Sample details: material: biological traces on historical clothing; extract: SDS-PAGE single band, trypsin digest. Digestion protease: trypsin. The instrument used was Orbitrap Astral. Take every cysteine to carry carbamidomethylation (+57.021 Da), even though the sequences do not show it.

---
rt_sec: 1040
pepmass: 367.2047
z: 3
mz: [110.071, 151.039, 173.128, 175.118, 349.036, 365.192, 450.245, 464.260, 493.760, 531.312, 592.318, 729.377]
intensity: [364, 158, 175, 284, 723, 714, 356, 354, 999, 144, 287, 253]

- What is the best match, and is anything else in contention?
    LSGLHQAFAR, 99%

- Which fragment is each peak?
  110.071 (immonium H), 173.128 (a2), 175.118 (y1), 365.192 (y6²⁺), 450.245 (y8²⁺), 464.260 (y4), 493.760 (y9²⁺), 592.318 (y5), 729.377 (y6)

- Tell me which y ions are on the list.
  y1, y4, y5, y6, y8 and y9.

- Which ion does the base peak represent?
  The ion observed at m/z 493.760 is y9²⁺. It represents the last 9 residues (SGLHQAFAR), charge 2+.